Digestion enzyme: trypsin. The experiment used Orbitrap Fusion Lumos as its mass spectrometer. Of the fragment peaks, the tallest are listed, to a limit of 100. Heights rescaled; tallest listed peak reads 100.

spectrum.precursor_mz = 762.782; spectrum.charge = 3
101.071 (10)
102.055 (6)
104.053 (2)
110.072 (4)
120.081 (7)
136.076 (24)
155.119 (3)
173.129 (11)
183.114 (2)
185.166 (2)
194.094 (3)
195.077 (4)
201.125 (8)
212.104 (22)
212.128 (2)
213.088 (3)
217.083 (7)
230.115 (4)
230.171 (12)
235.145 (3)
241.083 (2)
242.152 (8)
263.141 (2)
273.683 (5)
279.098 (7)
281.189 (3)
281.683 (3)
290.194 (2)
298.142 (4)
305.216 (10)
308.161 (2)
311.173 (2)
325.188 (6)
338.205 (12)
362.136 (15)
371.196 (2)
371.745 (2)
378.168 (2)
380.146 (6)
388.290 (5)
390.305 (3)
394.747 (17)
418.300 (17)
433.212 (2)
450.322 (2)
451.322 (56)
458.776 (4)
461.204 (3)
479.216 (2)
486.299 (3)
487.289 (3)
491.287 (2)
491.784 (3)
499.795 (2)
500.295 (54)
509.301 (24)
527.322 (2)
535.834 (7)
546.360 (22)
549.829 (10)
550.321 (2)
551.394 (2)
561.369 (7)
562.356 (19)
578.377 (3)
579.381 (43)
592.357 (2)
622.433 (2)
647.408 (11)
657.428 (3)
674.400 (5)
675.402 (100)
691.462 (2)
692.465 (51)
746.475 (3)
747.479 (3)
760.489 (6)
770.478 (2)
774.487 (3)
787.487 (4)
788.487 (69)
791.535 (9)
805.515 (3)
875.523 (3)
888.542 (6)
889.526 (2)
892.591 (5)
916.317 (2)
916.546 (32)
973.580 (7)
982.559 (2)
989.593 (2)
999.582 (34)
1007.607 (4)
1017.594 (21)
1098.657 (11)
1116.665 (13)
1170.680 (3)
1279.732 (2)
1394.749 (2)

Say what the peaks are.
451.322 y1 +K(+304.21), 579.381 y2 +Q, 290.194 y2^2, 692.465 y3 +L, 791.535 y4 +V, 1007.607 y6 +DT, 1170.680 y7 +Y, 418.300 b1 +(+304.21)-L, 546.360 b2 +Q, 675.402 b3 +E, 788.487 b4 +L, 916.546 b5 +Q, 1017.594 b6 +T, 1116.665 b7 +V, 1279.732 b8 +Y, 1394.749 b9 +D, 561.369 y2-H2O, 562.356 y2-NH3, 281.683 y2-NH3^2, 989.593 y6-H2O, 770.478 b4-H2O, 999.582 b6-H2O, 1098.657 b7-H2O, 390.305 a1, 647.408 a3, 760.489 a4, 173.129 internal-TV-CO, 183.114 internal-TV-H2O, 201.125 internal-TV, 212.104 internal-QT-H2O, 217.083 internal-DT, 230.115 internal-QT, 235.145 internal-VY-CO, 242.152 internal-LQ, 263.141 internal-VY, 279.098 internal-YD, 362.136 internal-YDT-H2O, 371.196 internal-QEL, 378.168 internal-VYD, 380.146 internal-YDT, 479.216 internal-TVYD, 101.071 immonium Q, 102.055 immonium E, 136.076 immonium Y, 305.216 whole tag

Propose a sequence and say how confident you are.
(+304.21)-LQELQTVYDTVLQK(+304.21)
Confidence: firm, 99%

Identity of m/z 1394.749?
m/z: 1394.749 | Ion: b9 | Description: the first 9 residues (LQELQTVYD), charge 1+

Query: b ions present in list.
b1, b2, b3, b4, b5, b6, b7, b8 and b9.

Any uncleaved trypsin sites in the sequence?
No.

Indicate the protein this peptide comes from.
Nesprin-1 (Syne1, Q6ZWR6), residues 4534 to 4547.